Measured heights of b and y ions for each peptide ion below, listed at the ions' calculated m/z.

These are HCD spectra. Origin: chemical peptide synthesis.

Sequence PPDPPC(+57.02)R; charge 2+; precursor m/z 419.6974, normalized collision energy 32
175.119/2 "y1"
195.113/1 "b2"
265.131/24 "y4^2"
310.140/10 "b3"
371.171/10 "y6^2"
432.202/7 "y3"
529.255/100 "y4"
644.282/4 "y5"
741.335/6 "y6"

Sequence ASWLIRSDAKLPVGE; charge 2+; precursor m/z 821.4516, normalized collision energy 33
148.060/8 "y1"
205.082/5 "y2"
304.150/12 "y3"
345.156/8 "b3"
401.203/100 "y4"
458.240/6 "b4"
514.287/12 "y5"
621.354/25 "b11^2"
669.880/12 "b12^2"
719.414/6 "b13^2"
727.425/3 "b6"
929.484/28 "b8"
1000.521/12 "b9"
1071.579/3 "y10"
1128.616/40 "b10"
1184.663/4 "y11"
1241.700/63 "b11"

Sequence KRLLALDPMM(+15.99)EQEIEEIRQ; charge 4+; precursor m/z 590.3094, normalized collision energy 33
147.076/42 "y1"
285.203/2 "b2"
291.708/2 "b5^2"
303.178/23 "y2"
348.250/6 "b6^2"
394.219/4 "y6^2"
395.888/9 "b10^3"
405.763/26 "b7^2"
416.262/33 "y3"
438.902/8 "b11^3"
454.290/14 "b8^2"
481.588/2 "b12^3"
511.371/4 "b4"
519.810/43 "b9^2"
524.602/4 "b13^3"
545.304/47 "y4"
582.409/5 "b5"
593.328/34 "b10^2"
657.849/22 "b11^2"
674.347/100 "y5"
695.493/8 "b6"
721.878/16 "b12^2"
774.855/2 "y12^2"
786.400/27 "b13^2"
787.431/45 "y6"
810.520/34 "b7"
842.942/3 "b14^2"
916.473/17 "y7"
1028.526/1 "b17^2"
1038.613/4 "b9"
1044.532/3 "y8"

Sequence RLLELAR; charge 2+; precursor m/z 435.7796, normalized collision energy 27
175.119/100 "y1"
246.156/4 "y2"
270.192/5 "b2"
313.205/2 "b5^2"
348.724/1 "b6^2"
359.240/48 "y3"
383.277/7 "b3"
488.283/8 "y4"
512.319/60 "b4"
601.367/27 "y5"
625.403/38 "b5"
696.440/65 "b6"
714.451/45 "y6"

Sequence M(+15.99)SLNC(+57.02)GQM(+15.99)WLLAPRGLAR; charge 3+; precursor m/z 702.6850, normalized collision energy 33
175.119/27 "y1"
235.075/67 "b2"
348.159/39 "b3"
370.730/38 "y7^2"
416.262/9 "y4"
427.272/20 "y8^2"
462.202/8 "b4"
483.814/22 "y9^2"
576.854/38 "y10^2"
622.232/3 "b5"
650.371/28 "y11^2"
669.415/5 "y6"
714.401/20 "y12^2"
742.911/72 "y13^2"
822.927/81 "y14^2"
879.948/100 "y15^2"
936.490/34 "y16^2"
980.006/11 "y17^2"

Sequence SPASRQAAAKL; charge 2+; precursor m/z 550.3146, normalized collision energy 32
132.102/1 "y1"
185.092/7 "b2"
256.129/3 "b3"
260.197/24 "y2"
331.234/8 "y3"
349.683/4 "b7^2"
385.201/6 "b8^2"
402.271/2 "y4"
420.720/4 "b9^2"
458.272/2 "y9^2"
484.767/13 "b10^2"
499.262/3 "b5"
506.799/10 "y10^2"
627.321/3 "b6"
698.358/10 "b7"
769.395/34 "b8"
840.432/100 "b9"
844.500/4 "y8"
915.537/7 "y9"
968.527/4 "b10"

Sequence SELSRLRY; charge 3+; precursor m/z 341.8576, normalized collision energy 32
182.081/12 "y1"
217.082/17 "b2"
304.187/4 "y4^2"
338.182/9 "y2"
347.703/24 "y5^2"
404.245/100 "y6^2"
451.266/20 "y3"
468.767/43 "y7^2"

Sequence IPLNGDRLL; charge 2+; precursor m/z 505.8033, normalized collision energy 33
132.102/4 "y1"
211.144/30 "b2"
245.186/1 "y2"
324.228/1 "b3"
400.735/1 "y7^2"
401.287/7 "y3"
440.256/2 "b8^2"
449.261/86 "y8^2"
516.314/2 "y4"
573.336/19 "y5"
687.378/100 "y6"
800.462/72 "y7"
897.515/40 "y8"